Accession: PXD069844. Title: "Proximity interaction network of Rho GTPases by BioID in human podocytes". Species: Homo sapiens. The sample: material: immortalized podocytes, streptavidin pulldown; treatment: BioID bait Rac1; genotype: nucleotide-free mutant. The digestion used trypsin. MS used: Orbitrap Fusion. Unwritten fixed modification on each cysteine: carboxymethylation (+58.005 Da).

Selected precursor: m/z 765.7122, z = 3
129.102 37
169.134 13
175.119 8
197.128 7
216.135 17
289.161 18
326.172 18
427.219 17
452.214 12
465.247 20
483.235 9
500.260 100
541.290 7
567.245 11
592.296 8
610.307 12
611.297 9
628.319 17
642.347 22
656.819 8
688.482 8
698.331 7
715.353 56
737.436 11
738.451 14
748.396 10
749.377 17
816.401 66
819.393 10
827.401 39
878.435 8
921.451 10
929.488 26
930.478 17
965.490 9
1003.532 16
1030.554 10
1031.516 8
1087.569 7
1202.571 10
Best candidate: SKPVETPPEQN[Deamidated]GTLTSQPNNR
Assignment confidence: about even, 40%
Other candidates: nothing close
Neutral mass: 2294.115 Da
Peak identities: 169.134 is int PV-CO, 175.119 is y1, 197.128 is int PV, 216.135 is b2, 289.161 is y2, 326.172 is int PVE, 427.219 is int PVET, 452.214 is int PPEQ, 465.247 is y8++, 483.235 is y4-NH3, 500.260 is y4, 567.245 is int PPEQN[Deamidated], 611.297 is y5-NH3, 628.319 is y5, 642.347 is b6, 656.819 is y12-H2O++, 698.331 is y6-NH3, 715.353 is y6, 816.401 is y7, 827.401 is y15++, 929.488 is y8, 965.490 is b9, 1031.516 is y19-H2O++, 1087.569 is y10, 1202.571 is y11